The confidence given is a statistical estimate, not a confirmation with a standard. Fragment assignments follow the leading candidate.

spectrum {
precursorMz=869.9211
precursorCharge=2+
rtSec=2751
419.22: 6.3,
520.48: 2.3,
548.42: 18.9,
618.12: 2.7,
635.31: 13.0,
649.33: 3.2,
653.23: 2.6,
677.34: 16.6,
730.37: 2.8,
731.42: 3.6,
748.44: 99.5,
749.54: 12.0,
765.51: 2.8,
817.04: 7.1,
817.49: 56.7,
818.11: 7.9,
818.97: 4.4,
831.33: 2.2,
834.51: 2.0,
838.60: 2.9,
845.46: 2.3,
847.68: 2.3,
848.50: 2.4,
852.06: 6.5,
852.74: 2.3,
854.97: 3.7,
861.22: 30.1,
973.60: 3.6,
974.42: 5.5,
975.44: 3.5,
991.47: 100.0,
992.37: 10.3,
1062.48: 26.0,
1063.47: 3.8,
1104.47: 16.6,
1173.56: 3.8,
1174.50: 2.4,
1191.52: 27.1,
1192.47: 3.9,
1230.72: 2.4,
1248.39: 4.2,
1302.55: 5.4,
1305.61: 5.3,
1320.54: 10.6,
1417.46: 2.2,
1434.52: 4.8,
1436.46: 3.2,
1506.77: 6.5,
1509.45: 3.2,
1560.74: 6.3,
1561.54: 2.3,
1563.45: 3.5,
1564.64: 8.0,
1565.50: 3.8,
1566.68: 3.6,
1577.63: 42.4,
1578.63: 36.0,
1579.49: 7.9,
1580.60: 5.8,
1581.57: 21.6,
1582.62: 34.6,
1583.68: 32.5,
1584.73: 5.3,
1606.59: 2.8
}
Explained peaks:
y9: 991.47
y7 or b4: 748.44
precursor-18^2: 861.22
y11: 1191.52
y10: 1062.48
b2 or y5: 548.42
b7: 1104.47
b3: 677.34
y6: 635.31
y12: 1320.54
y9 isotope: 992.37
b12: 1564.64
b1: 419.22
y12-18: 1302.55
b10: 1305.61
y11 isotope: 1192.47
y10 isotope: 1063.47
b12 isotope: 1565.50
a3: 649.33
b9-18: 1230.72
a5: 848.50
y8-18: 845.46
Shortlist:
- [TMTpro]-NEEAQDLSGGMQR [confident]
Mods: a TMTpro tag on the N-terminus
Share of listed intensity explained: 53%
Bonds covered: 7 of 12
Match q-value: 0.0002
Taxon: Mus musculus
Precursor neutral mass: 1737.828 Da

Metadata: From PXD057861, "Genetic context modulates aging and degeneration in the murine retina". Organism: Mus musculus. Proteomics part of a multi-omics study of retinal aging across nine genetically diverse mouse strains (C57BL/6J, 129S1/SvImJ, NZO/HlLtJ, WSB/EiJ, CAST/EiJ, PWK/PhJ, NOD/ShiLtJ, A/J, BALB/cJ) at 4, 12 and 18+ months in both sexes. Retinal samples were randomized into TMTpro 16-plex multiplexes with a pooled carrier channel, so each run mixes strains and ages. Recorded for this sample: material: retina; mixed conditions: nine mouse strains at 4, 12 and 18 months, both sexes, plus pooled carrier channel. The protein sample was treated with trypsin for digestion. Spectra were acquired by CID fragmentation; the instrument was Orbitrap Eclipse. Low-resolution MS/MS; allow 0.5 m/z on fragment masses.